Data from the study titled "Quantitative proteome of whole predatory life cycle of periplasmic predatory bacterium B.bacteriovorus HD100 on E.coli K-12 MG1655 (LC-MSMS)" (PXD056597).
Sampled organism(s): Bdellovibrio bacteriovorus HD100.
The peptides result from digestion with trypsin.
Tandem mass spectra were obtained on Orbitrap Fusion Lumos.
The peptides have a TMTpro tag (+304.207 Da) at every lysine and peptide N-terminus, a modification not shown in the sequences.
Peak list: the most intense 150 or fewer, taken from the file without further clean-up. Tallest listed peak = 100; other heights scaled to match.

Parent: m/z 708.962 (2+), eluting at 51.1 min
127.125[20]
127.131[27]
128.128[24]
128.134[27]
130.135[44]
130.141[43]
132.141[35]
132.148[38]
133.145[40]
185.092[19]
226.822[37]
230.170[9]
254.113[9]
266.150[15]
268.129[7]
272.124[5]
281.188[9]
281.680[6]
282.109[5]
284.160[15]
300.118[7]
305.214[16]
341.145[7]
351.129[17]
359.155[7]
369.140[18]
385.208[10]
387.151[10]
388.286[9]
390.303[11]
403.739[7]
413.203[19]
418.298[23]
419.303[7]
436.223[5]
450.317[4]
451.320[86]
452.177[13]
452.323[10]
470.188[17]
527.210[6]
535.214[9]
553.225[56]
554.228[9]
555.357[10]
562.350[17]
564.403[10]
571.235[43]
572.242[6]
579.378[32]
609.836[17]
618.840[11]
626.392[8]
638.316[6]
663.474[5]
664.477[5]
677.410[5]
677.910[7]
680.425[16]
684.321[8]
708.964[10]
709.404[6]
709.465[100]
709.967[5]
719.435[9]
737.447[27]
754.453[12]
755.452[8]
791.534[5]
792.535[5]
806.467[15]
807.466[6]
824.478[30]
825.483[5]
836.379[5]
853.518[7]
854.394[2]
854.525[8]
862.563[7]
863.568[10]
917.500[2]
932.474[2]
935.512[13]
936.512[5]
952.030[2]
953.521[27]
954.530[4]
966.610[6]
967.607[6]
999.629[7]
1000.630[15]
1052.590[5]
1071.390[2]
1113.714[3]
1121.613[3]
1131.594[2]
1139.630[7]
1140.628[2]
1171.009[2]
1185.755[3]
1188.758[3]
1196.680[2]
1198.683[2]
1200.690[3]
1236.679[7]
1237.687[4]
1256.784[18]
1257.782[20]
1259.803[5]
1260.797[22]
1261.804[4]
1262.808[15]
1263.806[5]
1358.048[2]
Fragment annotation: tag reporter 127.13, tag reporter 127.13, tag reporter 128.13, tag reporter 128.13, tag reporter 130.14, tag reporter 130.14, tag reporter 132.14, tag reporter 132.15, tag reporter 133.15, whole tag 305.21, a1+ 390.30, b1+ 418.30, b1+ isotope 419.30, y1+ 451.32, y1+ isotope 452.32, b2+ 555.36, y2+ 564.40, b3+ 626.39, y3+ 663.47, prec++ 708.96, b4+ 754.45, b4+ isotope 755.45, y4+ 791.53, b5+ 853.52, y5+ 862.56, b6+ 966.61, b6+ isotope 967.61, y6+ 999.63
Candidate sequences:
  IHAQVLK (99%)
Mods: only the fixed ones
Formula: C53[13C]14H115N13[15N]4O15
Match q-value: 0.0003
Source protein: Beta sliding clamp (dnaN, Q6MRS0)
Protein positions: 129-135
Taxon: Bdellovibrio bacteriovorus
Residues whose order the peaks leave open: none